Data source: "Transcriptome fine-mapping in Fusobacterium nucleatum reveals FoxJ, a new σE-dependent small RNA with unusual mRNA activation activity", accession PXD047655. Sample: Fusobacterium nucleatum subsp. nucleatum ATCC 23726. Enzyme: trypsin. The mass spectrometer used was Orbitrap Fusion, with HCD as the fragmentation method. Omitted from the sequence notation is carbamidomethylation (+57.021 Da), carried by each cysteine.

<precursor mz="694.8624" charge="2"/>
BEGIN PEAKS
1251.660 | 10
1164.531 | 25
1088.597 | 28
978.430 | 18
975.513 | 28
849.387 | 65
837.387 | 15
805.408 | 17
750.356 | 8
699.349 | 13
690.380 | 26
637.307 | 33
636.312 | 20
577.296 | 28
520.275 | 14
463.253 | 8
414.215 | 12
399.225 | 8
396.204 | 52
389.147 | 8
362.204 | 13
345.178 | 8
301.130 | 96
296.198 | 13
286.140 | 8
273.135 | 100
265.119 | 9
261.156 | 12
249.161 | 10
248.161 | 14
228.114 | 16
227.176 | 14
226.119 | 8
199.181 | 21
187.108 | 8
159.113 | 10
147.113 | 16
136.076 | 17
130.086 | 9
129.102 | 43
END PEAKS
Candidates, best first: {"HYIGIDLGGTNTK": 0.99}
PTMs: none; Monoisotopic mass: 1387.7096 Da; Error: +0.5 ppm; Observed mass: 1387.710 Da; Order not fixed by the main ion series: G4-I5
Fragment annotation: {"a2": 273.14, "b2": 301.13, "b3-H2O": 396.20, "y1-H2O": 129.10, "y11": 1088.60, "y6": 577.30, "y10": 975.51, "y7": 690.38, "Imm-Y": 136.08, "y8": 805.41, "y1": 147.11, "y2": 248.16, "y5": 520.28, "y3": 362.20, "b6": 699.35, "b3": 414.22, "y12": 1251.66, "y1-NH3": 130.09, "internal-GID": 286.14, "y3-NH3": 345.18, "y4": 463.25, "internal-IGID": 399.23}